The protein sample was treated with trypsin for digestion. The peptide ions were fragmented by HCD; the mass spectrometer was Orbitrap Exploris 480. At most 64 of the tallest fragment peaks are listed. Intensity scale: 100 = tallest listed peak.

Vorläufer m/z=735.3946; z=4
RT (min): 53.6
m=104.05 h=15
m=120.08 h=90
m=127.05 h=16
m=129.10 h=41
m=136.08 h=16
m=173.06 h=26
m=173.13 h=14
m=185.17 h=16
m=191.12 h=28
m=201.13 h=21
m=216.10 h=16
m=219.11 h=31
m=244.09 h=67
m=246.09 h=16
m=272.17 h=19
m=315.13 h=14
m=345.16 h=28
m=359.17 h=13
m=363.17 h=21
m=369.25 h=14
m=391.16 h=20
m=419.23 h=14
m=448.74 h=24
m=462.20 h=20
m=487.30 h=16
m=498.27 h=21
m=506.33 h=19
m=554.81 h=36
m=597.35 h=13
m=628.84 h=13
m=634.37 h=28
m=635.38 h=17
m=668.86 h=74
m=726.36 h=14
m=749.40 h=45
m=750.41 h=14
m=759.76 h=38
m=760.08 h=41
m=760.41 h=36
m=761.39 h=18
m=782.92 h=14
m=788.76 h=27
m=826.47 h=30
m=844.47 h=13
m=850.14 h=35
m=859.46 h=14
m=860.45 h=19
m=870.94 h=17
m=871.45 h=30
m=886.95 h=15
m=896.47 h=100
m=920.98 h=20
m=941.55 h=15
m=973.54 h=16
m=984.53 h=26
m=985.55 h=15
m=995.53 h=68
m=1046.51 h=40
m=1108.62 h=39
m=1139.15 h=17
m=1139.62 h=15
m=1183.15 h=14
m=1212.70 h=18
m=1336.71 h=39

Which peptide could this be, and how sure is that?
GDAFALSPLVKVAFADPMLVFDFSKPR, high

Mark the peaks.
272.17 y2 +PR, 487.30 y4 +SK, 634.37 y5 +F, 749.40 y6 +D, 896.47 y7 +F, 448.74 y7 2+, 995.53 y8 +V, 498.27 y8 2+, 1108.62 y9 +L, 554.81 y9 2+, 1336.71 y11 +PM, 668.86 y11 2+, 726.36 y12 2+ +D, 870.94 y15 2+ +AFA, 984.53 y17 2+ +KV, 1139.15 y20 2+ +PLV, 759.76 y20 3+, 788.76 y21 3+ +S, 826.47 y22 3+ +L, 850.14 y23 3+ +A, 173.06 b2 +GD, 244.09 b3 +A, 391.16 b4 +F, 462.20 b5 +A, 635.38 b13 2+, 216.10 a3, 363.17 a4, 173.13 internal LS-CO, 191.12 internal AF-CO, 201.13 internal LS, 219.11 internal AF, 419.23 internal FALS, 104.05 Imm-M, 120.08 Imm-F, 871.45 y15 2+ isotope

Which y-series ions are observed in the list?
y2, y4, y5, y6, y7, y8, y9, y11, y12, y15, y17, y20, y21, y22 and y23.

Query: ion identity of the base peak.
Assignment for m/z 896.47: y7, i.e. the last 7 residues (FDFSKPR), charge 1+.

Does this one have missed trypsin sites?
The peptide has 1, after K11.